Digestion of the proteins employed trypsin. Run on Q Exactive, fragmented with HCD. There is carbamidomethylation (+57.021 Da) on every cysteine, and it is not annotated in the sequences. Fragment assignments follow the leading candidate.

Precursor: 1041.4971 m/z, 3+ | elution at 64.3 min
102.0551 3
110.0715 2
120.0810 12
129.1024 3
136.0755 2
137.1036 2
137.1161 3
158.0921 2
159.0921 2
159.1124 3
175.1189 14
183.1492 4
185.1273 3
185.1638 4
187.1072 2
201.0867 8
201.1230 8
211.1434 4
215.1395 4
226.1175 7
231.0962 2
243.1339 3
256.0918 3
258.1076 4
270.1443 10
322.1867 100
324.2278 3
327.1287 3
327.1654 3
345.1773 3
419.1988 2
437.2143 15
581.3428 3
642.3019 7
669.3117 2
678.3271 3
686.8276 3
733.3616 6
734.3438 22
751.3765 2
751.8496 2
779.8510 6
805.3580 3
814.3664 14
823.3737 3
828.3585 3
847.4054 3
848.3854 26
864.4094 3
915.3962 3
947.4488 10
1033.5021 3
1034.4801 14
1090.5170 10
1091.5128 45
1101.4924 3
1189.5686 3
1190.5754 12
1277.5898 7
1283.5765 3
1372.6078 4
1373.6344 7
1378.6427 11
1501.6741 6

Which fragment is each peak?
y1 +R at 175.1189; y2 +F at 322.1867; y3 +N[Deamidated] at 437.2143; y6 +PAE at 734.3438; y7 +N at 848.3854; y8 +V at 947.4488; y9 +S at 1034.4801; y10 +G at 1091.5128; y11 +V at 1190.5754; y12 +S at 1277.5898; y13 +T at 1378.6427; b2 +TE at 231.0962; b8 at 828.3585; b9 +S at 915.3962; b11 +VS at 1101.4924; b14^2+ +SLA at 686.8276; b15 +E at 1501.6741; b16^2+ +G at 779.8510; b17^2+ +S at 823.3737; y1-NH3 at 158.0921; y3-H2O at 419.1988; y28-H2O^2+ at 1373.6344; b13-H2O at 1283.5765; b13-H2O^2+ at 642.3019; b14-NH3^2+ at 678.3271; b17-H2O^2+ at 814.3664; b18-NH3^2+ at 864.4094; int(SV-CO) at 159.1124; int(LA) at 185.1273; int(SV) at 187.1072; int(AE) at 201.0867; int(SL) at 201.1230; int(EQ) at 258.1076; int(GSVT) at 345.1773; imm(E) at 102.0551; imm(H) at 110.0715; imm(F) at 120.0810

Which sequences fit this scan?
TEQGGAHFSVSSLAEGSVTSVGSVNPAEN[Deamidated]FR (confidence 99%)

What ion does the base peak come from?
m/z 322.1867 corresponds to y2, i.e. the last 2 residues (FR), charge 1+.

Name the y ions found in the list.
y1, y2, y3, y6, y7, y8, y9, y10, y11, y12 and y13.

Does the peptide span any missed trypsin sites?
No site was missed.

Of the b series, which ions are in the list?
b2, b8, b9, b11, b14, b15, b16 and b17.